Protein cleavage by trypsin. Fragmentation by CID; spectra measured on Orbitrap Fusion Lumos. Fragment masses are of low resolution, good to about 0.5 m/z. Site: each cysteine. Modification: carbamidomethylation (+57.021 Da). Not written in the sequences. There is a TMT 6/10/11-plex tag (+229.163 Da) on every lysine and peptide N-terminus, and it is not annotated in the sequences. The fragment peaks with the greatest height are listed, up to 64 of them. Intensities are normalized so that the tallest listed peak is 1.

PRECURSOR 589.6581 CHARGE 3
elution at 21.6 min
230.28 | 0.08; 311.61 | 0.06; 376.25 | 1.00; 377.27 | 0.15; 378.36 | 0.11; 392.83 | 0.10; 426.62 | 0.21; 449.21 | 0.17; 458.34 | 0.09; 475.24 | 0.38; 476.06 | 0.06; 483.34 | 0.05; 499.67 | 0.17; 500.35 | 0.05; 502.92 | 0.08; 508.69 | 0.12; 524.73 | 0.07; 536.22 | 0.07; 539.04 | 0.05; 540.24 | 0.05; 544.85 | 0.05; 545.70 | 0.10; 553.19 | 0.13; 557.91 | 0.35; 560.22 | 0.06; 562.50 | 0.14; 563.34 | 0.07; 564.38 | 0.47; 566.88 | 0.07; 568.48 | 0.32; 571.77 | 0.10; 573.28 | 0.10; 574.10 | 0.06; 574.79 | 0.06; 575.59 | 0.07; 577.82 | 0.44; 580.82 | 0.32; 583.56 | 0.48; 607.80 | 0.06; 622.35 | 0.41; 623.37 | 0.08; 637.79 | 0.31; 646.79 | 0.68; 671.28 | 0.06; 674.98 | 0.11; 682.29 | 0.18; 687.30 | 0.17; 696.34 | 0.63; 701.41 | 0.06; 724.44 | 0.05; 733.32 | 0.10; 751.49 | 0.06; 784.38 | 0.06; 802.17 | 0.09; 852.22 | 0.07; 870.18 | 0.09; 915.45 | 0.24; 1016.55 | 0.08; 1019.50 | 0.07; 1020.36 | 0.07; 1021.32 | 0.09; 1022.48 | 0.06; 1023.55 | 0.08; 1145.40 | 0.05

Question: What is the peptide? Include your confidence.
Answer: {"VDQETLTEM[+15.9949]VK": 0.99}

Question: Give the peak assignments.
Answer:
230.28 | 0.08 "unassigned"; 311.61 | 0.06 "unassigned"; 376.25 | 1.00 "y1"; 377.27 | 0.15 "y1 isotope"; 378.36 | 0.11 "unassigned"; 392.83 | 0.10 "b5-H2O^2"; 426.62 | 0.21 "y5^2"; 449.21 | 0.17 "b6-H2O^2"; 458.34 | 0.09 "b6^2 or y2-NH3"; 475.24 | 0.38 "y2"; 476.06 | 0.06 "y2 isotope"; 483.34 | 0.05 "y6^2"; 499.67 | 0.17 "b7-H2O^2"; 500.35 | 0.05 "unassigned"; 502.92 | 0.08 "unassigned"; 508.69 | 0.12 "b7^2"; 524.73 | 0.07 "unassigned"; 536.22 | 0.07 "unassigned"; 539.04 | 0.05 "unassigned"; 540.24 | 0.05 "unassigned"; 544.85 | 0.05 "unassigned"; 545.70 | 0.10 "unassigned"; 553.19 | 0.13 "unassigned"; 557.91 | 0.35 "unassigned"; 560.22 | 0.06 "unassigned"; 562.50 | 0.14 "unassigned"; 563.34 | 0.07 "unassigned"; 564.38 | 0.47 "b8-H2O^2"; 566.88 | 0.07 "unassigned"; 568.48 | 0.32 "unassigned"; 571.77 | 0.10 "unassigned"; 573.28 | 0.10 "b8^2"; 574.10 | 0.06 "unassigned"; 574.79 | 0.06 "unassigned"; 575.59 | 0.07 "unassigned"; 577.82 | 0.44 "unassigned"; 580.82 | 0.32 "unassigned"; 583.56 | 0.48 "p-H2O^3"; 607.80 | 0.06 "unassigned"; 622.35 | 0.41 "y3"; 623.37 | 0.08 "y3 isotope"; 637.79 | 0.31 "b9-H2O^2"; 646.79 | 0.68 "b9^2"; 671.28 | 0.06 "unassigned"; 674.98 | 0.11 "unassigned"; 682.29 | 0.18 "unassigned"; 687.30 | 0.17 "b10-H2O^2"; 696.34 | 0.63 "b10^2"; 701.41 | 0.06 "b4"; 724.44 | 0.05 "unassigned"; 733.32 | 0.10 "y4-H2O"; 751.49 | 0.06 "y4"; 784.38 | 0.06 "b5-H2O"; 802.17 | 0.09 "b5"; 852.22 | 0.07 "unassigned"; 870.18 | 0.09 "unassigned"; 915.45 | 0.24 "b6"; 1016.55 | 0.08 "b7"; 1019.50 | 0.07 "unassigned"; 1020.36 | 0.07 "unassigned"; 1021.32 | 0.09 "unassigned"; 1022.48 | 0.06 "unassigned"; 1023.55 | 0.08 "unassigned"; 1145.40 | 0.05 "b8"